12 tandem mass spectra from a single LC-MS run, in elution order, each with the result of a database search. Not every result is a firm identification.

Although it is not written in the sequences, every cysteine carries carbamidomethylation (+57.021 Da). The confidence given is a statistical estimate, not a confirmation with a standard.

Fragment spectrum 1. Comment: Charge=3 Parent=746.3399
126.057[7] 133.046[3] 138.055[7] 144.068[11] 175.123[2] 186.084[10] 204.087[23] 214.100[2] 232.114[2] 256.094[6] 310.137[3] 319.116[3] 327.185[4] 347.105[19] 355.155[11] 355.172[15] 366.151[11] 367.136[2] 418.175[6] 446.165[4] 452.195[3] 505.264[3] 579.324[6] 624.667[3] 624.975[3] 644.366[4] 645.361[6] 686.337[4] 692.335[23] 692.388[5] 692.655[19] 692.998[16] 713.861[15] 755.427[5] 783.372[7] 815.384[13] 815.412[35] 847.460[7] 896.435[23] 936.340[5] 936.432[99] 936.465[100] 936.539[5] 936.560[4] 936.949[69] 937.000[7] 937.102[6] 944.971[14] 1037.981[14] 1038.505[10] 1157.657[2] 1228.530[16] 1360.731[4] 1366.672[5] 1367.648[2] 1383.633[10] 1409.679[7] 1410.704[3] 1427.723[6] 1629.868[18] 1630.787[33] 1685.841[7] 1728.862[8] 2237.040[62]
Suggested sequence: not identified
Observed mass: 2235.998 Da

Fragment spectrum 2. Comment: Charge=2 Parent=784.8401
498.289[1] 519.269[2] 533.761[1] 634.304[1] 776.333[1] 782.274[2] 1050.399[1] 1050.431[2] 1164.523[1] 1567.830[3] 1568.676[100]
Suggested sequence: SGNEDEFRDMVNR, probability 90%
Chemical formula: C62H97N21O25S
Observed mass: 1567.666 Da
Assigned peaks:
- 519.269: y4
- 533.761: y8++
- 634.304: y5
- 776.333: precursor-NH3++
- 1050.399: b9
- 1164.523: y9-NH3
- 1568.676: precursor

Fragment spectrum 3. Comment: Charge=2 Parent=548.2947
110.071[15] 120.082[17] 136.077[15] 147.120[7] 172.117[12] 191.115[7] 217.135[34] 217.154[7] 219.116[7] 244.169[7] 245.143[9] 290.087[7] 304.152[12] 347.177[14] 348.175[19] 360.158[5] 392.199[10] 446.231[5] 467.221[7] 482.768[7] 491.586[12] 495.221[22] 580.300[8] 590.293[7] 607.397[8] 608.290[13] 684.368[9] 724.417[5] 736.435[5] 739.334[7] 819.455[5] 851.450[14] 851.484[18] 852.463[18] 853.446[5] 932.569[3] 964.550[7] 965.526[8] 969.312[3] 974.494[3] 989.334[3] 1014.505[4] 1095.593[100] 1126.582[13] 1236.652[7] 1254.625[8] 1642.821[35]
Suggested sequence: MIDELHLPK, probability 85%
Chemical formula: C49H82N12O14S
Observed mass: 1094.575 Da
Assigned peaks:
- 110.071: Imm-H
- 217.135: a2
- 244.169: y2
- 360.158: b3
- 482.768: y8++
- 607.397: y5
- 736.435: y6
- 739.334: b6
- 851.450: y7
- 964.550: y8

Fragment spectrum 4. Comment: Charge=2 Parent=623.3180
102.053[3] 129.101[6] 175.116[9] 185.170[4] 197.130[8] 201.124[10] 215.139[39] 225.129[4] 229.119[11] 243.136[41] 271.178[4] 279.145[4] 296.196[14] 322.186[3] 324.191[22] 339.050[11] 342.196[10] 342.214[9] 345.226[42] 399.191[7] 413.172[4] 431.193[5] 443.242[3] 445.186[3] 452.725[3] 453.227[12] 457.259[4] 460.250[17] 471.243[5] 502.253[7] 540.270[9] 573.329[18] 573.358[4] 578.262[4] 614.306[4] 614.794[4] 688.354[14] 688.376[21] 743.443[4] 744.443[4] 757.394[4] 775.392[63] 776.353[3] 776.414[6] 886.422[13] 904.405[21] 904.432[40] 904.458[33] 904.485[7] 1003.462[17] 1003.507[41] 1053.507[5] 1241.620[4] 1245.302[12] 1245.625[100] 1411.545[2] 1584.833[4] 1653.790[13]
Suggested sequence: ELVESEDVAVR, probability 60%
Observed mass: 1244.621 Da
Assigned peaks:
- 102.053: a1
- 175.116: y1
- 201.124: int. VE-CO
- 215.139: a2
- 229.119: int. VE
- 243.136: b2
- 324.191: b3-H2O
- 342.196: b3
- 345.226: y3
- 452.725: y8++
- 453.227: b4-H2O
- 471.243: b4
- 502.253: y9++
- 540.270: b5-H2O
- 614.306: precursor-H2O++
- 688.354: y6
- 757.394: y7-H2O
- 775.392: y7
- 886.422: y8-H2O
- 904.432: y8
- 1003.507: y9
- 1053.507: b10-H2O
- 1245.625: precursor

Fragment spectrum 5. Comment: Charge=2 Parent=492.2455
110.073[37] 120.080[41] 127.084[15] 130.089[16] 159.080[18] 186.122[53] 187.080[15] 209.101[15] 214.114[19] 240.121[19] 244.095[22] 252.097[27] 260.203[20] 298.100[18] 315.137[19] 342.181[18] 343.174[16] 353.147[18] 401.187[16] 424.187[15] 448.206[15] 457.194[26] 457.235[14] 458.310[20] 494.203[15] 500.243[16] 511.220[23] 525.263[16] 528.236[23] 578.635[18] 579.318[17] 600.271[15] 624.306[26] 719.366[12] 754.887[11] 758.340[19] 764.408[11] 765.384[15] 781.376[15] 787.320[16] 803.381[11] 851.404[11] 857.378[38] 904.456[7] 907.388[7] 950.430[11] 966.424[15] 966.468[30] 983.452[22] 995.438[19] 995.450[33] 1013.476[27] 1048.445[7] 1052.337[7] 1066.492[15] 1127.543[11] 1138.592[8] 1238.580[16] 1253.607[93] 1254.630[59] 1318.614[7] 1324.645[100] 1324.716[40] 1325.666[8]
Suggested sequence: unidentified
Observed mass: 982.476 Da

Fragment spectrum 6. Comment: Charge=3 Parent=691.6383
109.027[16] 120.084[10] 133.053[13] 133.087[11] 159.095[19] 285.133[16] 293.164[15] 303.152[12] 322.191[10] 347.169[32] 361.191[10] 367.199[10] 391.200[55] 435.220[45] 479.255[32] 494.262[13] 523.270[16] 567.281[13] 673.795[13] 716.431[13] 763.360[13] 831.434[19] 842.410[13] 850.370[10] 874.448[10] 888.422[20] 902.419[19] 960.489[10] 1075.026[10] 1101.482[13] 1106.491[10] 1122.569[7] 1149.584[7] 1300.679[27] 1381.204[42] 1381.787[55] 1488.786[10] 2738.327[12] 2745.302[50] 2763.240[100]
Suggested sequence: no confident match
Observed mass: 2071.893 Da

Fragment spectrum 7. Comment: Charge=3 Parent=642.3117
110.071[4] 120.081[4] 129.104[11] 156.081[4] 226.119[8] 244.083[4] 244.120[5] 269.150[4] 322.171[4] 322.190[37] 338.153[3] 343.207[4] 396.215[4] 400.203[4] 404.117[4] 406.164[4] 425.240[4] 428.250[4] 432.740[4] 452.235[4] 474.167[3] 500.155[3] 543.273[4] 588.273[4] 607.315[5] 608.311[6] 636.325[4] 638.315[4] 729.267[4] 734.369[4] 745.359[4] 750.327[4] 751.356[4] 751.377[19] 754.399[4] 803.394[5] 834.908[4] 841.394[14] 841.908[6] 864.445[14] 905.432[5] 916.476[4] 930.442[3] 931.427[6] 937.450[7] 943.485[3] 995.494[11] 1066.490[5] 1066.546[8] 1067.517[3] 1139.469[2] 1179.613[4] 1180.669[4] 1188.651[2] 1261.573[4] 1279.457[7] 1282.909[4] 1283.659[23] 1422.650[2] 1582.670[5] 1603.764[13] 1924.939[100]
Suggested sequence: DKVCNELAMLGKEDFR, probability 90%
Chemical formula: C81H133N23O27S2
Observed mass: 1923.913 Da
Assigned peaks:
- 120.081: Imm-F
- 226.119: b2-H2O
- 322.190: y2
- 343.207: b3
- 428.250: int. LGKE
- 432.740: y7++
- 636.325: precursor-H2O+++
- 751.377: y6
- 841.394: y14++
- 864.445: y7
- 930.442: b8
- 995.494: y8
- 1066.546: y9
- 1179.613: y10
- 1603.764: b14
- 1924.939: precursor

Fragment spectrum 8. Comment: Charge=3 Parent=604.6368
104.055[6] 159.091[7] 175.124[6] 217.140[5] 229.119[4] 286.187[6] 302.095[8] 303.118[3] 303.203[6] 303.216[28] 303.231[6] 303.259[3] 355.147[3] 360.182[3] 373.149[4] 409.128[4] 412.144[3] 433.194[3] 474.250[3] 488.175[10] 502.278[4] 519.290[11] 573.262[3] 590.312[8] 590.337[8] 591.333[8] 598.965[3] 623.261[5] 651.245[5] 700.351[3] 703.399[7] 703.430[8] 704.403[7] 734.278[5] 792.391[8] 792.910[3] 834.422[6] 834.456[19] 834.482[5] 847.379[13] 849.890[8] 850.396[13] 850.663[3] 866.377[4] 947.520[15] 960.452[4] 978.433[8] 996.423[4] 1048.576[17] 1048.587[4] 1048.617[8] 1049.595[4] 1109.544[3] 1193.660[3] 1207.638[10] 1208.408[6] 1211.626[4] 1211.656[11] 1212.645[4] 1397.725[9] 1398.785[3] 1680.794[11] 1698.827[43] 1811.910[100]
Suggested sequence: no peptide assigned
Observed mass: 1810.889 Da

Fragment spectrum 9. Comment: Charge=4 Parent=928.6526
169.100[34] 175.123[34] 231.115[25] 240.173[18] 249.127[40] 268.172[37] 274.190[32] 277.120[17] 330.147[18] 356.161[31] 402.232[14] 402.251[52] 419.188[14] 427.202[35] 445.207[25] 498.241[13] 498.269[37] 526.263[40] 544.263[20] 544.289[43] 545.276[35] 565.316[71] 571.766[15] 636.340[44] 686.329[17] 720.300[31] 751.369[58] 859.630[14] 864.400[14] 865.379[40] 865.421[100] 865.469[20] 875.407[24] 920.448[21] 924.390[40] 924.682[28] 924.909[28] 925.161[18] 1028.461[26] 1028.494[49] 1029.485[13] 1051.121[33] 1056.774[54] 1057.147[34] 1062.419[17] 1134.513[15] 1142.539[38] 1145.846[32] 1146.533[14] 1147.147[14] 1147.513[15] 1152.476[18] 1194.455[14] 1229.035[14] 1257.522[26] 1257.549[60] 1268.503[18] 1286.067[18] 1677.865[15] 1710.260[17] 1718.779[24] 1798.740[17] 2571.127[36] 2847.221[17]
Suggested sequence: EFPAVPYSAWDFNDNKCNGEIDNYNDAYQVR, probability 90%
Chemical formula: C164H227N43O55S
Observed mass: 3710.581 Da
Assigned peaks:
- 169.100: int. PA
- 175.123: y1
- 249.127: a2
- 274.190: y2
- 277.120: b2
- 356.161: b3-H2O
- 402.251: y3
- 427.202: b4-H2O
- 445.207: b4
- 526.263: b5-H2O
- 544.289: b5
- 565.316: y4
- 571.766: y9++
- 636.340: y5
- 720.300: int. PYSAWD
- 751.369: y6
- 859.630: y29++++
- 865.421: y7
- 924.390: precursor-NH3++++
- 1028.461: y17-NH3++
- 1028.494: y8
- 1056.774: y26+++
- 1142.539: y9
- 1145.846: y29+++
- 1257.549: y10
- 2847.221: b24

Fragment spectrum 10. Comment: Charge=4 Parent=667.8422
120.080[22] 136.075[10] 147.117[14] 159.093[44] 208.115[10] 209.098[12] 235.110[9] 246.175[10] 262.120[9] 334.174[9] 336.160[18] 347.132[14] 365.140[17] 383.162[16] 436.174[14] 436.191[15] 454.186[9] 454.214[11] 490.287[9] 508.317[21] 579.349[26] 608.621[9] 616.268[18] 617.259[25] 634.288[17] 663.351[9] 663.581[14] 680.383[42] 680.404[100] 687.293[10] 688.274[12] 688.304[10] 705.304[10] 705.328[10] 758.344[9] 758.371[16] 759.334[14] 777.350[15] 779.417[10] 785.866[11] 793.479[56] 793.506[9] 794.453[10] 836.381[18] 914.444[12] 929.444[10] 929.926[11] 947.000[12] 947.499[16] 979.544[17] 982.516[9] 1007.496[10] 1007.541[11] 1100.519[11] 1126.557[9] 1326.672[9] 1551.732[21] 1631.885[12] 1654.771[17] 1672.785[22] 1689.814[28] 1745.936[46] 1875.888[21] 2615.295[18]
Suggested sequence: QPSSAYAAFNNRPPSTWLTAYVVK, probability 90%
Chemical formula: C123H182N32O35
Observed mass: 2667.340 Da
Assigned peaks:
- 120.080: Imm-F
- 136.075: Imm-Y
- 159.093: Imm-W
- 235.110: int. AY
- 262.120: int. FN
- 383.162: b4-NH3
- 454.186: b5-NH3
- 490.287: y8++
- 508.317: y4
- 579.349: y5
- 616.268: b6-H2O
- 617.259: b6-NH3
- 634.288: b6
- 663.351: precursor-H2O++++
- 663.581: precursor-NH3++++
- 680.404: y6
- 688.304: b7-NH3
- 705.328: b7
- 758.344: b8-H2O
- 759.334: b8-NH3
- 785.866: b15-H2O++
- 793.479: y7
- 836.381: b16-H2O++
- 929.444: b17-H2O++
- 929.926: b17-NH3++
- 947.000: y16++
- 947.499: y16++ isotope
- 979.544: y8
- 982.516: y17++
- 1126.557: y20-NH3++
- 1631.885: y14
- 1672.785: b16-NH3
- 1689.814: b16
- 1745.936: y15
- 1875.888: b17

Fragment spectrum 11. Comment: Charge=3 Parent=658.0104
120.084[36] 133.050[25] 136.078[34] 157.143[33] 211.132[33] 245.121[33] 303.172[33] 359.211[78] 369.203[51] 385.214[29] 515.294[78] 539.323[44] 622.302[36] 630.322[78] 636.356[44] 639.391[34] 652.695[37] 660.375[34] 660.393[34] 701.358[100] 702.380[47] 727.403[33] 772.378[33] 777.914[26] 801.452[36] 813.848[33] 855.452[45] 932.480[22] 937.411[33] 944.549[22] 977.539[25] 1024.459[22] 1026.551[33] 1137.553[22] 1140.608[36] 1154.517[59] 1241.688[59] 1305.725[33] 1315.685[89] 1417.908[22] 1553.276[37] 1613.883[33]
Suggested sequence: SPQLLVYAATNLADGVPSR, probability 90%
Chemical formula: C87H142N24O28
Observed mass: 1971.009 Da
Assigned peaks:
- 136.078: Imm-Y
- 515.294: y5
- 539.323: b5
- 630.322: y6
- 701.358: y7
- 801.452: b7
- 1140.608: b11-H2O

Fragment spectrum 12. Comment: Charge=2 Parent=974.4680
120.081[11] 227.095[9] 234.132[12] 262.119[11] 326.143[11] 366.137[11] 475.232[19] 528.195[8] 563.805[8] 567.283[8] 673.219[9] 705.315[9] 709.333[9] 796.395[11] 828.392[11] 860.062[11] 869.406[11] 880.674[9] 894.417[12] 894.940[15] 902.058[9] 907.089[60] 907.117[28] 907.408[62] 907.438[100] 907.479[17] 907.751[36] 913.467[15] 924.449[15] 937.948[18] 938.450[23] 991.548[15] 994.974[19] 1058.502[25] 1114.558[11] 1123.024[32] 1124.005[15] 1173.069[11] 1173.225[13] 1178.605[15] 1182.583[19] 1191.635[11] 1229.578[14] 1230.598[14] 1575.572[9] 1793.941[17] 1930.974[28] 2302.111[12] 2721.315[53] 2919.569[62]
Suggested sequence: no peptide assigned
Observed mass: 1946.921 Da

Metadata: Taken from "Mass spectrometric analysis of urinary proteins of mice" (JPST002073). This one is from Mus musculus. Conditions of this sample: material: urine. Enzyme: trypsin. What were the spectra measured on? TripleTOF 5600.